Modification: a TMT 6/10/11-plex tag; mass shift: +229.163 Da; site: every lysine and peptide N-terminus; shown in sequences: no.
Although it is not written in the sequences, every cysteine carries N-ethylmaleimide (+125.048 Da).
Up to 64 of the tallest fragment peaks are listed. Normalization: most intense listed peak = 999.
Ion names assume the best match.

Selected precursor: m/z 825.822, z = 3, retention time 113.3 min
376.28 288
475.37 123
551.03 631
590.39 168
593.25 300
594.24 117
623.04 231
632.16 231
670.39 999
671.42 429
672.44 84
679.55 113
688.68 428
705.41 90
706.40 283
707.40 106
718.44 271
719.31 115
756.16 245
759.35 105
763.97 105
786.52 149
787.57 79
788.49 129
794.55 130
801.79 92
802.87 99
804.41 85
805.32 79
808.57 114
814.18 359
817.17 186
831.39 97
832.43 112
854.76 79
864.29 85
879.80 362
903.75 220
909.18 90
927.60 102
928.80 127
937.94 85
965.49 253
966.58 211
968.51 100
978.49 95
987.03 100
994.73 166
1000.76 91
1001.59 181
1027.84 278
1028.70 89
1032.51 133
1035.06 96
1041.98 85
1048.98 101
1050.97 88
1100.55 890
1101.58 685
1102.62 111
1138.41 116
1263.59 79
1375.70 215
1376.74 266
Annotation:
376.28 y(1) +K
475.37 y(2) +V
590.39 y(3) +S[Formyl]
718.44 y(4) +Q
831.39 y(5) +I
1100.55 y(8) +PTA
551.03 y(8)^2
756.16 y(12)^2
854.76 y(14)^2 +PT
903.75 y(15)^2 +P
670.39 b(4)
965.49 b(7) +PPT
632.16 b(10)^2 +PAE
1375.70 b(11) +I
688.68 b(11)^2
879.80 b(15)^2
623.04 b(10)-H2O^2
679.55 b(11)-H2O^2
814.18 b(14)-H2O^2
671.42 b(4) 13C
719.31 y(4) 13C
1101.58 y(8) 13C
Proposed peptide: VELVPPTPAEIPTAIQS[Formyl]VK
How sure: 90%
Mods: formylation on S17
Formula: C108[13C]8H193N23[15N]2O33
Calculated monoisotopic mass: 2474.4402 Da
Intensity explained: 58%
Backbone bonds with an ion: 10 of 18
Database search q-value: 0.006
Organism: Mus musculus
Measured neutral mass: 2474.444 Da
Residues the ladder does not order: V1-V4, P6-T7, P8-E10, P12-A14

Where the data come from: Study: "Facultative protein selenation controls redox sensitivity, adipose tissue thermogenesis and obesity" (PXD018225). Source species: Mus musculus. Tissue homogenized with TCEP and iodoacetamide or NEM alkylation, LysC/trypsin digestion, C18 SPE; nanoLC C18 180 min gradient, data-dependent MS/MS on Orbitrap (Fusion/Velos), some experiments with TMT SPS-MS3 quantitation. Digestion enzyme: trypsin. Recorded with CID fragmentation (instrument: LTQ Orbitrap Velos). Fragment masses are of low resolution, good to about 0.5 m/z.